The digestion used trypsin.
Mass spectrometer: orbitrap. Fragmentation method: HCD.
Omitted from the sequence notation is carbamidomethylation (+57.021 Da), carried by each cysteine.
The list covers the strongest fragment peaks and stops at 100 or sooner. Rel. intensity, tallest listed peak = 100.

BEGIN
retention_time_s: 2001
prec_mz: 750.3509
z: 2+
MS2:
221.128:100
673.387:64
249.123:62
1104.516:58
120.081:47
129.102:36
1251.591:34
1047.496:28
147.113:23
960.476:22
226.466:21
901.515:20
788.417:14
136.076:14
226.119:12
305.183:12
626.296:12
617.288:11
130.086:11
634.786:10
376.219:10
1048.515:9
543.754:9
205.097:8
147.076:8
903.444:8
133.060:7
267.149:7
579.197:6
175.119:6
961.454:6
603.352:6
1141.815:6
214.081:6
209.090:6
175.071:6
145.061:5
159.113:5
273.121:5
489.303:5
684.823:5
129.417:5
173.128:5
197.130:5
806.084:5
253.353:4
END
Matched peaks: [(221.128, "a2"), (673.387, "y7"), (249.123, "b2"), (1104.516, "y12"), (120.081, "immonium F"), (129.102, "y1-H2O"), (1251.591, "y13"), (1047.496, "y11"), (147.113, "y1"), (788.417, "y8"), (305.183, "y3"), (626.296, "y13^2"), (617.288, "y13-H2O^2"), (130.086, "y1-NH3"), (376.219, "y4"), (543.754, "y12-H2O^2"), (205.097, "FG internal"), (903.444, "y9"), (145.061, "GS internal"), (489.303, "y5")]
Peptide: TFFGSGDDPSLASAK
ID confidence: 99%
PTMs: none; Chemical formula: C66H98N16O24; Calculated mass: 1498.6940 Da; Bonds covered: 10 of 14; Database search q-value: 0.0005; Order taken from the database: T1-F2, S5-G6, P9-S10, S13-A14